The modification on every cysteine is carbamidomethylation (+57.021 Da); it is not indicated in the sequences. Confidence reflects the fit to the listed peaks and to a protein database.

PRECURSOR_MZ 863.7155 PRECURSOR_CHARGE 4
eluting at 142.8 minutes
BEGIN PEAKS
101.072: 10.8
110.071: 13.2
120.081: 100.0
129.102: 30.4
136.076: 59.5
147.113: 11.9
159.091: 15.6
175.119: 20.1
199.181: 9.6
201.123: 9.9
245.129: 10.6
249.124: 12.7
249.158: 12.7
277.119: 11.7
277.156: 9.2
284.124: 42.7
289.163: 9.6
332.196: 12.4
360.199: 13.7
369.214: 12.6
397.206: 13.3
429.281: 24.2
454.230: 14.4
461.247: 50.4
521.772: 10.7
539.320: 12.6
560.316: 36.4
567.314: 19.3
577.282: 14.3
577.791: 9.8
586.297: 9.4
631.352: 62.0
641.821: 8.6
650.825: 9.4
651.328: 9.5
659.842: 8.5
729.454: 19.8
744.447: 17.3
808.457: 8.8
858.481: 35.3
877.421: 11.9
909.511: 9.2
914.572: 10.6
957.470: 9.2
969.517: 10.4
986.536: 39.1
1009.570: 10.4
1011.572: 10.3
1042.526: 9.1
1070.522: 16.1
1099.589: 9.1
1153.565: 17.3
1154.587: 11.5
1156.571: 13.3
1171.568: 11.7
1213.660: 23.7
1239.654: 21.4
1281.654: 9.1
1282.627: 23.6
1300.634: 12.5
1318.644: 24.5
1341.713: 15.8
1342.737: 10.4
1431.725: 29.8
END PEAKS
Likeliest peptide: YLDLSHNNLTFLPADIGLLQNLQNLAVTANR
Certainty: 99%
Calculated mass: 3450.8260 Da; Matched intensity: 68%; Bonds covered: 16 of 30; Protein match: Volume-regulated anion channel subunit LRRC8A (Lrrc8a, Q80WG5); Position in protein: 689-719; Neutral mass: 3450.833 Da; Residues whose order the peaks leave open: Y1-L2, D3-L9, P13-L19, N21-L22
Fragment assignments: 101.072 (Imm-Q) | 110.071 (Imm-H) | 120.081 (Imm-F) | 136.076 (Imm-Y) | 175.119 (y1) | 201.123 (int. LS) | 249.124 (int. TF) | 249.158 (a2) | 277.156 (b2) | 284.124 (int. PAD) | 289.163 (y2) | 360.199 (y3) | 397.206 (int. LPAD) | 454.230 (int. PADIG) | 461.247 (y4) | 560.316 (y5) | 567.314 (int. PADIGL) | 577.282 (b10-H2O^2) | 586.297 (b10^2) | 631.352 (y6) | 650.825 (b11-H2O^2) | 651.328 (b11-H2O^2 13C) | 744.447 (y7) | 858.481 (y8) | 969.517 (y9-NH3) | 986.536 (y9) | 1042.526 (a9) | 1070.522 (b9) | 1153.565 (b10-H2O) | 1171.568 (b10) | 1213.660 (y11) | 1300.634 (b11-H2O) | 1318.644 (b11) | 1341.713 (y12) | 1431.725 (b12)

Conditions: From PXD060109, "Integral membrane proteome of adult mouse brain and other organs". Species: Mus musculus. The sample: genotype: wild type; material: kidney; extract: integral membrane fraction (carbonate-extracted); time: adult. Digestion was done with trypsin.